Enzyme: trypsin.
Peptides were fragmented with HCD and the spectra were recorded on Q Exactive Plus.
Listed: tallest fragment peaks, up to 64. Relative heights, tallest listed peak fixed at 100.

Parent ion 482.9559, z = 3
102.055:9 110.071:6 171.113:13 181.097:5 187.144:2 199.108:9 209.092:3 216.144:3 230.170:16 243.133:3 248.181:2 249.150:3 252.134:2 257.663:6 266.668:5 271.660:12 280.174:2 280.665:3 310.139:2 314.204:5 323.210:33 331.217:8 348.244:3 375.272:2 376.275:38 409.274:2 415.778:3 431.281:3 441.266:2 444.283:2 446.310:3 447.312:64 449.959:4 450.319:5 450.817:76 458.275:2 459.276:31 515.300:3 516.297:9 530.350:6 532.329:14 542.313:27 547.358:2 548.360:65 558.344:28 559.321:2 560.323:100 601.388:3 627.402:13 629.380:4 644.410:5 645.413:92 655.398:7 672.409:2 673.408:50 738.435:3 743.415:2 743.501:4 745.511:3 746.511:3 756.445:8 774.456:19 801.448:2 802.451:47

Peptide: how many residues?
9 residues in total.

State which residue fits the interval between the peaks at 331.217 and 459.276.
Gap 128.059: glutamine (Q), residue mass 128.059.

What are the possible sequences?
1. (tmt)-TQTLEPTAK(tmt) (99%)

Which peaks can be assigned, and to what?
immonium E 102.055, int. PT-CO 171.113, int. PT-H2O 181.097, int. PT 199.108, tag ion 230.170, int. LE 243.133, y4-H2O++ 314.204, y4++ 323.210, b1+ 331.217, y1+ 376.275, a2+ 431.281, b2-H2O+ 441.266, y2+ 447.312, b2+ 459.276, y3-H2O+ 530.350, a3+ 532.329, b3-H2O+ 542.313, y3+ 548.360, b3+ 560.323, y4-H2O+ 627.402, y4+ 645.413, b4-H2O+ 655.398, b4+ 673.408, y5-H2O+ 756.445, y5+ 774.456, b5+ 802.451

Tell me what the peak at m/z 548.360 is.
For m/z 548.360, the assignment is y3+: the last 3 residues (TAK), charge 1+.

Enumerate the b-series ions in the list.
b1, b2, b3, b4 and b5.

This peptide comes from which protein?
ATP synthase subunit 5, mitochondrial (CTHT_0005850, G0RY90, Chaetomium thermophilum), residues 60 to 68.

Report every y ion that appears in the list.
y1, y2, y3, y4 and y5.